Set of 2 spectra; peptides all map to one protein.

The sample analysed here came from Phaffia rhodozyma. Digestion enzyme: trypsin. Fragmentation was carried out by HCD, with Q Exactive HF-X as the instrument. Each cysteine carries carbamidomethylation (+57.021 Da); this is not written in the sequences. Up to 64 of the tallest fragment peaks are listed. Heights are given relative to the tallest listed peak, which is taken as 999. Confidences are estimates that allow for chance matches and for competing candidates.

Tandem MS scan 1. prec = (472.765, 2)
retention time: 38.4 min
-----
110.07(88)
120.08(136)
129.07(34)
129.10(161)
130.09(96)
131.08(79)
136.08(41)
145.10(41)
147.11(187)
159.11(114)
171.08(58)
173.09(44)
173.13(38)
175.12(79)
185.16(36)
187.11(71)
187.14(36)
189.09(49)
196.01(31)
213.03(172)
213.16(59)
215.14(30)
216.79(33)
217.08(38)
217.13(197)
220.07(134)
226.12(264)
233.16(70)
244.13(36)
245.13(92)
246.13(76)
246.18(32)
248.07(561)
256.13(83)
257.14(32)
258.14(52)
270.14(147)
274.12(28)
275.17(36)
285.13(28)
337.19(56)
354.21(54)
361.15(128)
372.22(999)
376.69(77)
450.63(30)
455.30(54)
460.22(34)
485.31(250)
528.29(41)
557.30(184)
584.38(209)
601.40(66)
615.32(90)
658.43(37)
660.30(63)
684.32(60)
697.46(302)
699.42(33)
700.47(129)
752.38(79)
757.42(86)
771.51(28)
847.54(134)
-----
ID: SCIVLPQK (confidence 0.99)
Peaks accounted for:
-----
110.07(88) unassigned
120.08(136) unassigned
129.07(34) unassigned
129.10(161) y1-H2O
130.09(96) y1-NH3
131.08(79) unassigned
136.08(41) unassigned
145.10(41) unassigned
147.11(187) y1
159.11(114) unassigned
171.08(58) unassigned
173.09(44) unassigned
173.13(38) unassigned
175.12(79) unassigned
185.16(36) internal IV-CO
187.11(71) unassigned
187.14(36) unassigned
189.09(49) unassigned
196.01(31) unassigned
213.03(172) unassigned
213.16(59) internal IV
215.14(30) unassigned
216.79(33) unassigned
217.08(38) unassigned
217.13(197) unassigned
220.07(134) a2
226.12(264) internal PQ
233.16(70) unassigned
244.13(36) unassigned
245.13(92) unassigned
246.13(76) internal CI-CO
246.18(32) unassigned
248.07(561) b2
256.13(83) unassigned
257.14(32) unassigned
258.14(52) y2-NH3
270.14(147) unassigned
274.12(28) internal CI
275.17(36) y2
285.13(28) unassigned
337.19(56) unassigned
354.21(54) y3-H2O
361.15(128) b3
372.22(999) y3
376.69(77) unassigned
450.63(30) unassigned
455.30(54) unassigned
460.22(34) b4
485.31(250) y4
528.29(41) unassigned
557.30(184) unassigned
584.38(209) y5
601.40(66) unassigned
615.32(90) unassigned
658.43(37) unassigned
660.30(63) unassigned
684.32(60) unassigned
697.46(302) y6
699.42(33) unassigned
700.47(129) unassigned
752.38(79) unassigned
757.42(86) unassigned
771.51(28) unassigned
847.54(134) unassigned
-----

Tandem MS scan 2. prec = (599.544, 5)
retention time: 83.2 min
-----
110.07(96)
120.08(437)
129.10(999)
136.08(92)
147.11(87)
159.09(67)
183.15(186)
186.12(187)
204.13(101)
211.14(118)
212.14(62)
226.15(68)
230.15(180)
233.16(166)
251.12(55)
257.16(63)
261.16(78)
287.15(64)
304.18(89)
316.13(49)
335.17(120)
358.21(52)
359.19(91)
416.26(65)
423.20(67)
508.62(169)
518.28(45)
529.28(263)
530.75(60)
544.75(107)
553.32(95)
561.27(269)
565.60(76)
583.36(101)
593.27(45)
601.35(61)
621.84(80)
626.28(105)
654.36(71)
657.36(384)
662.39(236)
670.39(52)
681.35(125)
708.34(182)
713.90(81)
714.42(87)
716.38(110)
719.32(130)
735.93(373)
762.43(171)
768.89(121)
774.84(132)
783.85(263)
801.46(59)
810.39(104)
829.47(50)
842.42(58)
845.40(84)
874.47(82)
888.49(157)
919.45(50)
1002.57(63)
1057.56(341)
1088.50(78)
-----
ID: FRPLSLSSPKPLFPIAGKPMIYHQIR (confidence 0.99)
Peaks accounted for:
-----
110.07(96) Imm-H
120.08(437) Imm-F
129.10(999) unassigned
136.08(92) Imm-Y
147.11(87) unassigned
159.09(67) unassigned
183.15(186) internal PL-CO
186.12(187) internal GK
204.13(101) unassigned
211.14(118) internal PL
212.14(62) unassigned
226.15(68) internal PK
230.15(180) unassigned
233.16(166) unassigned
251.12(55) unassigned
257.16(63) internal AGK
261.16(78) unassigned
287.15(64) b2-NH3
304.18(89) b2
316.13(49) unassigned
335.17(120) unassigned
358.21(52) internal PLF
359.19(91) unassigned
416.26(65) y3
423.20(67) unassigned
508.62(169) y13+++
518.28(45) unassigned
529.28(263) y8++
530.75(60) unassigned
544.75(107) unassigned
553.32(95) y4
561.27(269) unassigned
565.60(76) unassigned
583.36(101) internal PKPLF
593.27(45) unassigned
601.35(61) b5
621.84(80) y10++
626.28(105) unassigned
654.36(71) unassigned
657.36(384) y11++
662.39(236) b12++
670.39(52) y17+++
681.35(125) unassigned
708.34(182) unassigned
713.90(81) y12++
714.42(87) unassigned
716.38(110) y5
719.32(130) unassigned
735.93(373) b13++
762.43(171) y13++
768.89(121) unassigned
774.84(132) unassigned
783.85(263) unassigned
801.46(59) b7
810.39(104) unassigned
829.47(50) y6
842.42(58) unassigned
845.40(84) unassigned
874.47(82) unassigned
888.49(157) b8
919.45(50) unassigned
1002.57(63) unassigned
1057.56(341) y8
1088.50(78) unassigned
-----
Probably co-isolated: LFLKEDQLEYLEEK [z=3] - y1 147.11, b2 261.16, y4 518.28, y5 681.35, y6 810.39, b7 874.47

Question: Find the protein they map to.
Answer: mannose-1-phosphate guanylyltransferase (A0A0F7SLT4).

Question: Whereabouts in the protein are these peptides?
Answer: FRPLSLSSPKPLFPIAGKPMIYHQIR (21-46), SCIVLPQK (390-397).

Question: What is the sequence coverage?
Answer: 8% coverage, from 34 of 409 residues.